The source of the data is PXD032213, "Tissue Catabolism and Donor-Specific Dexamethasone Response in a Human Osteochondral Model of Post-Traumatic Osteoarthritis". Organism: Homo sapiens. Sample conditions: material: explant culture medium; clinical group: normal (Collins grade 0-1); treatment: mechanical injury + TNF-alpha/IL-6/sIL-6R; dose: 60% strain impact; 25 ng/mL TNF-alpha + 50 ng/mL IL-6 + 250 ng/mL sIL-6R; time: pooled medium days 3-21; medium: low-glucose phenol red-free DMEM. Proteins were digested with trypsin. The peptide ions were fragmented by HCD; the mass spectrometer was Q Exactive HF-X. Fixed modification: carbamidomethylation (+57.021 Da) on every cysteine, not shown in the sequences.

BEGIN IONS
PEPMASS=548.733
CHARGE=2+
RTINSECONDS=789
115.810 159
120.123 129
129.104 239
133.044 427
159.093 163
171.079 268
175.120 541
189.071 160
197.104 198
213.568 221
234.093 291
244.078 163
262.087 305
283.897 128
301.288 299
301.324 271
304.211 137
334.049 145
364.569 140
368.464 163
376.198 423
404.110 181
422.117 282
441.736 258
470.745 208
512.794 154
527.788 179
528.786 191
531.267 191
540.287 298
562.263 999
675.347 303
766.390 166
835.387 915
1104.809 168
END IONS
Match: CTCLGEGSGR 0.99
Chemical formula: C40H69N15O17S2; Theoretical neutral mass: 1095.4437 Da; Cleavages seen: 5 of 9; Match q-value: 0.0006; From protein: Fibronectin (FN1, P02751); Taxon: Homo sapiens; Neutral mass: 1095.451 Da; Peptide ends: one end was not made by the enzyme; Residues whose order the peaks leave open: C1-T2, G5-E6, G7-G9
Identified fragments: 175.120 = y1, 376.198 = y4, 562.263 = y6, 675.347 = y7, 835.387 = y8, 262.087 = b2, 422.117 = b3, 244.078 = b2-H2O, 404.110 = b3-H2O, 133.044 = a1, 234.093 = a2